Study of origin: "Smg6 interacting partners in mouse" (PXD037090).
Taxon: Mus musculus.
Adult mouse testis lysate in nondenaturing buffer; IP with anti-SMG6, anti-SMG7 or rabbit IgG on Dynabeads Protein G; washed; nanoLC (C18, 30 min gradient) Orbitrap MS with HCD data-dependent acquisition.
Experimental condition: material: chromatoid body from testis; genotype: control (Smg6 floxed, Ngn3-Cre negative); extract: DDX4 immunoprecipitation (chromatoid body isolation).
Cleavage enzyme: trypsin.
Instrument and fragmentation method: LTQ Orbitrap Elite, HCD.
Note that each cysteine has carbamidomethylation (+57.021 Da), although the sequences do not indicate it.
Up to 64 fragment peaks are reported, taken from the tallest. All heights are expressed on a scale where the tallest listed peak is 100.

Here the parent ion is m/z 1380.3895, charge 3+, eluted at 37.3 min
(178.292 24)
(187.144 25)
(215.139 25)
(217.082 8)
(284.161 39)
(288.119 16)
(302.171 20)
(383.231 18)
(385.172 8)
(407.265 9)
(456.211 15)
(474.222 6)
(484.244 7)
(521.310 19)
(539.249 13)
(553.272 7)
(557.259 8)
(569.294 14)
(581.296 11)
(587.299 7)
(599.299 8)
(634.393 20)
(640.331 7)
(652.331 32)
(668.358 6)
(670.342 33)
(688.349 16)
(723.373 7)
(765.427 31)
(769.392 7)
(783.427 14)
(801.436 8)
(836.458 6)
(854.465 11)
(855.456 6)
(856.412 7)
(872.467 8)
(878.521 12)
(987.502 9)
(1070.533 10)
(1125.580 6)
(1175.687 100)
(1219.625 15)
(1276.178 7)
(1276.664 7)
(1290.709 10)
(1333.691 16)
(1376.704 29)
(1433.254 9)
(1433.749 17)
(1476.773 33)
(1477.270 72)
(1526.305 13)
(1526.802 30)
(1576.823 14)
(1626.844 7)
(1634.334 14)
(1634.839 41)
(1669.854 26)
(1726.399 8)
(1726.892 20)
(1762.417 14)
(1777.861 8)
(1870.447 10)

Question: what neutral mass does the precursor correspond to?
With 1.00728 as the proton mass, (m/z − 1.00728) × 3 = 4138.147 Da.

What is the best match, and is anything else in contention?
TLSVSEALADTVSLSNLSTAQDTEKVTSDPSLLMLNFLK, 90%

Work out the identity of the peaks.
mz,ion
1175.687,y10
1477.270,y27^2+i
1634.839,y30^2+i
284.161,b3-H2O
670.342,b7-H2O
1476.773,y27^2
765.427,y6
1526.802,y28^2+i
1376.704,y25^2
1669.854,y31^2
215.139,b2
187.144,a2
634.393,y5
1726.892,y32^2+i
302.171,b3
521.310,y4
383.231,b4-H2O
1433.749,y26^2+i
288.119,internal SEA
688.349,b7
1219.625,y22^2
1634.334,y30^2
783.427,b8-H2O
1576.823,y29^2
1526.305,y28^2
878.521,y7
854.465,b9-H2O
1290.709,y11
1070.533,b11-H2O
987.502,b10
407.265,y3
1433.254,y26^2
801.436,b8
217.082,internal SE
1726.399,y32^2
872.467,b9
599.299,b6-H2O
1276.178,y23^2
1125.580,y20^2
474.222,internal DTEK

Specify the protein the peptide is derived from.
Tudor domain-containing protein 6 (Tdrd6, P61407), residues 722 to 760.

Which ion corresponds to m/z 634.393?
At m/z 634.393: y5, corresponding to the last 5 residues (LNFLK), charge 1+.